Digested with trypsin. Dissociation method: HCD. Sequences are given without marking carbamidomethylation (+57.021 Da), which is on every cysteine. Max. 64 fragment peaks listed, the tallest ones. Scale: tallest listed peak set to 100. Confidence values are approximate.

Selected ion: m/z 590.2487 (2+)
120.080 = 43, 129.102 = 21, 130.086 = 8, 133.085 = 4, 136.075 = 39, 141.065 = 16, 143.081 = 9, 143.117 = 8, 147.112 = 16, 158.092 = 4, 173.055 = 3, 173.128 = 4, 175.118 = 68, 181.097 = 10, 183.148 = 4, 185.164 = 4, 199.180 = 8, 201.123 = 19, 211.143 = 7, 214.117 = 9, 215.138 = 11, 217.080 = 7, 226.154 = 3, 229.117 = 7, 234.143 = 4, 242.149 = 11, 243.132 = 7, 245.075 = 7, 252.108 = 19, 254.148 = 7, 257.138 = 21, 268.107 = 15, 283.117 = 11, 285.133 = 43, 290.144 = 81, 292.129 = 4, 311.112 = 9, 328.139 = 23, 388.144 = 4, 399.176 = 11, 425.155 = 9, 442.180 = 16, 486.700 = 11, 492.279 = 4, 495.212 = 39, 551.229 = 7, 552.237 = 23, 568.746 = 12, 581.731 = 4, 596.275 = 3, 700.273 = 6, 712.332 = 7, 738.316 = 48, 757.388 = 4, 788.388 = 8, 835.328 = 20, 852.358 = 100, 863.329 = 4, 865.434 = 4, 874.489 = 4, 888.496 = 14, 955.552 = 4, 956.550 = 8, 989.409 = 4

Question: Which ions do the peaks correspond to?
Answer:
| m/z | ion |
|---|---|
| 175.118 | y1+ |
| 290.144 | y2+ |
| 552.237 | y4+ |
| 738.316 | y5+ |
| 852.358 | y6+ |
| 989.409 | y7+ |
| 495.212 | y7++ |
| 328.139 | b2+ |
| 442.180 | b3+ |
| 158.092 | y1-NH3+ |
| 388.144 | y3-NH3+ |
| 268.107 | y4-NH3++ |
| 835.328 | y6-NH3+ |
| 486.700 | y7-NH3++ |
| 425.155 | b3-NH3+ |
| 581.731 | precursor-NH3++ |
| 252.108 | internal HN |
| 120.080 | F immonium |

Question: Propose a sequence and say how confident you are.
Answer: (+43.01)-FHNWFDDR
Assignment confidence: 0.99

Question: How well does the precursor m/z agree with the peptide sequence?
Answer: A theoretical m/z of 590.2520 puts the error at -5.5 ppm.

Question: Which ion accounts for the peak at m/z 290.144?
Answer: Identity of m/z 290.144: y2+ - the last 2 residues (DR), charge 1+.